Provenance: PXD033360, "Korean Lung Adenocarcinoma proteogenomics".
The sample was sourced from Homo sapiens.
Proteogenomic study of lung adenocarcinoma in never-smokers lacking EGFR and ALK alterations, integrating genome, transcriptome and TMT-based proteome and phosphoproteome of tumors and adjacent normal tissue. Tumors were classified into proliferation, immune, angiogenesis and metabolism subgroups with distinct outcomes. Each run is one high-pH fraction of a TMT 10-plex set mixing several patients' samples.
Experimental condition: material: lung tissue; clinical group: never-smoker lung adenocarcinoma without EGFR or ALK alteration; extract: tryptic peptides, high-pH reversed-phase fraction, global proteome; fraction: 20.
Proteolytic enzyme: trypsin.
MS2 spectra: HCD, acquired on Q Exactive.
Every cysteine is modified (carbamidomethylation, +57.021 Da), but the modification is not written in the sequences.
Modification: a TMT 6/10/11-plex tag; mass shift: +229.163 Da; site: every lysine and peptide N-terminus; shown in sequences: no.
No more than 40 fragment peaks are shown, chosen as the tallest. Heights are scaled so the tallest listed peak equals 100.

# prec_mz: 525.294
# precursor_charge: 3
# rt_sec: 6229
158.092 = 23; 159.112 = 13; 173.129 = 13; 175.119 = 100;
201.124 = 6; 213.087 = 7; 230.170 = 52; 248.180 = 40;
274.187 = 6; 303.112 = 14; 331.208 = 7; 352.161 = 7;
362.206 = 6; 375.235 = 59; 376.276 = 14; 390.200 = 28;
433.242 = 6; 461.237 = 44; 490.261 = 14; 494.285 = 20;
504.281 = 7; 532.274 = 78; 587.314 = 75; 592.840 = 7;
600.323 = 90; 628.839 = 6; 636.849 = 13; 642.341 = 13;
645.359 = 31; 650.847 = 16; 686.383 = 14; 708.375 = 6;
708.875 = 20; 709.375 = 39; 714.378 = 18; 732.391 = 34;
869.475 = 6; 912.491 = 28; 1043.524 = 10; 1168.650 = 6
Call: CAALSVRPDTVR (confident, 99%)
Mods: only the fixed ones
Molecular formula: C63[13C]4H117N20[15N]O20S
Share of listed intensity explained: 77%
Cleavages seen: 10 of 11
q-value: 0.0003
Source protein: Tyrosine-protein phosphatase non-receptor type 23 (PTPN23, Q9H3S7)
Neutral mass: 1572.860 Da
Residues the ladder does not order: V6-R7
Identified fragments: y1 at 175.119, b9 2+ at 600.323, b3 at 532.274, y5 at 587.314, y3 at 375.235, tag ion at 230.170, b2 at 461.237, b5 at 732.391, b4 at 645.359, y8-NH3 at 912.491, b1 at 390.200, y1-NH3 at 158.092, b7 2+ at 494.285, b5-H2O at 714.378, b10 2+ at 650.847, y4 at 490.261, internal-LS-CO at 173.129, a3 at 504.281, y11 2+ at 592.840, internal-PD at 213.087, a2 at 433.242, a1 at 362.206, y2 at 274.187, internal-LS at 201.124